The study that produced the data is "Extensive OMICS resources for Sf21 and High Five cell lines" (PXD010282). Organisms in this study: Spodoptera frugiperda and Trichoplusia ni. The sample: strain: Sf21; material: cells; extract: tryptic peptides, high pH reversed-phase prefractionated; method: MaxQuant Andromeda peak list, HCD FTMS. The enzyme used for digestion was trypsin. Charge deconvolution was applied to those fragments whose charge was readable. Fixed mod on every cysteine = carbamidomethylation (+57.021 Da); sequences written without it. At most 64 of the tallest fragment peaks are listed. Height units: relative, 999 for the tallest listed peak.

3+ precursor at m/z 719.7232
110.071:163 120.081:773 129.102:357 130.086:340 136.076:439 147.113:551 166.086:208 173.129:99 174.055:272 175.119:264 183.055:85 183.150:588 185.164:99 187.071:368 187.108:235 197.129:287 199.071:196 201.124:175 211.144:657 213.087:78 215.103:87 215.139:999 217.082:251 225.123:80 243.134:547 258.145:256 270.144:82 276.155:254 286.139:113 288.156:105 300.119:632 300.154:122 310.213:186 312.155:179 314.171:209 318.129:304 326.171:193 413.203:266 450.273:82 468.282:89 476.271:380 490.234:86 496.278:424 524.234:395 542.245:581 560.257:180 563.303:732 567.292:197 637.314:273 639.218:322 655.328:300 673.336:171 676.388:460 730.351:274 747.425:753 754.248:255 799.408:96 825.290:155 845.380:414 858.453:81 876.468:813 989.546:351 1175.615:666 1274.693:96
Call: EISETIPLVGELEALSSLEK
Confidence in the match: secure, 99%
Next best: -
Mods: none | Elemental formula: C95H161N21O35 | Matched intensity: 69% | Bonds covered: 13 of 19
Fragment annotation:
y1 +K	147.113
y2 +E	276.155
y4 +SL	476.271
y5 +S	563.303
y6 +L	676.388
y7 +A	747.425
y8 +E	876.468
y9 +L	989.546
y11 +GE	1175.615
y12 +V	1274.693
b2 +EI	243.134
b5 +SET	560.257
b6 +I	673.336
y1-H2O	129.102
y1-NH3	130.086
y2-H2O	258.145
y8-H2O	858.453
b2-H2O	225.123
b3-H2O	312.155
b5-H2O	542.245
b6-H2O	655.328
a2	215.139
int IS-CO	173.129
int IP-CO	183.150
int GE	187.071
int SE-H2O	199.071
int IS	201.124
int IP	211.144
int SE	217.082
int LSS-H2O	270.144
int VGE	286.139
int LSS	288.156
int SET-H2O	300.119
int GEL	300.154
int PLV	310.213
int LEA	314.171
int SET	318.129
int PLVGE	496.278